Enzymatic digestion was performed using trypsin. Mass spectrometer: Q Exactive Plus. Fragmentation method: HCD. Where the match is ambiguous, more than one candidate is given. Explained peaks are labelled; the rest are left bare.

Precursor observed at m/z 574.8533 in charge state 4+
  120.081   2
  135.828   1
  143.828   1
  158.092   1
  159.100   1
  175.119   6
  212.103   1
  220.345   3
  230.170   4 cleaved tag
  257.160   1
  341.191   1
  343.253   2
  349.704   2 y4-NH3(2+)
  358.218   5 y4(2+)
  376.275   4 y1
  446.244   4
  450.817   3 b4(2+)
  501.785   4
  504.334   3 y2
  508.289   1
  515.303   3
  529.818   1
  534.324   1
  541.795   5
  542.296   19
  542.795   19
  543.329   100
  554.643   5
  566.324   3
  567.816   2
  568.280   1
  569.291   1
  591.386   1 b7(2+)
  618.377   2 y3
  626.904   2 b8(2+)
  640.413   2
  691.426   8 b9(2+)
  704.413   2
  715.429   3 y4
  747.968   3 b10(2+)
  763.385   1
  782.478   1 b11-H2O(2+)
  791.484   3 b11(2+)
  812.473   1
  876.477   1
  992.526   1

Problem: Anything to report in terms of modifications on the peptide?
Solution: Yes, report a TMT 6/10/11-plex tag on the N-terminus, a TMT 6/10/11-plex tag on K4 and a TMT 6/10/11-plex tag on K15.

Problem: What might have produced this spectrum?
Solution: (tmt)-VITK(tmt)PPSAELSPNQK(tmt) [99%]

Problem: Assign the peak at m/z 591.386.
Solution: Ion: b7(2+). m/z: 591.386. Corresponds to the first 7 residues (VITKPPS), charge 2+.

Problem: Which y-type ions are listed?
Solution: y1, y2, y3 and y4.

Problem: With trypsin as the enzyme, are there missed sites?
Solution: No missed cleavages.

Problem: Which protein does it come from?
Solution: Glutamine-dependent NAD(+) synthetase (nadE, A0A6P1ZIT3), residues 455 to 469.